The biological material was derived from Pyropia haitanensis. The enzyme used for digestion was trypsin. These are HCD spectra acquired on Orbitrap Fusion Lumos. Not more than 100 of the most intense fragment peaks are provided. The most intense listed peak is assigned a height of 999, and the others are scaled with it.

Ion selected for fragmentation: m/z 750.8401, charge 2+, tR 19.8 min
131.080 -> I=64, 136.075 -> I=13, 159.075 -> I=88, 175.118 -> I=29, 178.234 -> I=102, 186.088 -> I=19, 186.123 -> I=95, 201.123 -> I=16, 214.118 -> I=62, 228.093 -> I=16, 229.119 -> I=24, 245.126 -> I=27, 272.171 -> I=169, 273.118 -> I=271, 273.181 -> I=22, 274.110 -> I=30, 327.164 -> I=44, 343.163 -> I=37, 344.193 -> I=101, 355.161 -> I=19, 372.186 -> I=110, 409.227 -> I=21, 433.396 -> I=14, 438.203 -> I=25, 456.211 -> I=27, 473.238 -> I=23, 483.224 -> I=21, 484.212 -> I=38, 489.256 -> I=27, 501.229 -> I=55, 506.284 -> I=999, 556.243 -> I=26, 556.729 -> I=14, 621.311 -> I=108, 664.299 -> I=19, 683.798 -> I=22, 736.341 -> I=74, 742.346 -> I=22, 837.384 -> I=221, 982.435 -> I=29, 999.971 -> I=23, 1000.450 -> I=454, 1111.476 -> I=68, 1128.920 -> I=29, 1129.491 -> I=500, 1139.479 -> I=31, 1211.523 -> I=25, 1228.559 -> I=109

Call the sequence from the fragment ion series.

Precursor m/z 750.8401, charge 2+, neutral mass 1499.666 Da.

y series, read from the C-terminus, starting from water plus a proton (19.018):
y1 175.118: +156.100 = R
y2 272.171: +97.053 = P
y3 409.227: +137.056 = H
y4 506.284: +97.057 = P
y5 621.311: +115.027 = D
y6 736.341: +115.030 = D
y7 837.384: +101.043 = T
y8 1000.450: +163.066 = Y
y9 1129.491: +129.041 = E
y10 1228.559: +99.068 = V
From: last y ion; to: whole peptide (MH+); difference: 272.11 = a gap, left open

b ions: N-terminus first, starting mass one proton (1.007):
b2 159.075: +158.068 = maybe A + S, or G + T; order not shown
b3 273.118: +114.043 = N
b4 372.186: +99.068 = V
b5 501.229: +129.043 = E
b6 664.299: +163.070 = Y

From these steps alone: [158.068 Da]NVEYTDDPHPR.

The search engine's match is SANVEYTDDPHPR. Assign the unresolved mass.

Gap 158.068 -> SA (158.069)
Its calculated mass is 1499.664 Da, and the precursor gives 1499.666.

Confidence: 99%
Interpreted peaks:
y4	506.28
y9	1129.49
y8	1000.45
b3	273.12
y7	837.38
y2	272.17
b4	372.19
y10	1228.56
y5	621.31
a4	344.19
internal-NV-CO	186.12
b2	159.08
y6	736.34
y9-H2O	1111.48
a2	131.08
internal-NV	214.12
b5	501.23
b5-NH3	484.21
internal-NVE	343.16
y8-H2O	982.44
y1	175.12
a3	245.13
y4-NH3	489.26
y9-H2O++	556.24
y10-NH3	1211.52
internal-VE	229.12
a5	473.24
y3	409.23
b5-H2O	483.22
internal-AN	186.09
b4-NH3	355.16
b6	664.30
internal-VE-CO	201.12
y9-NH3++	556.73
immonium Y	136.08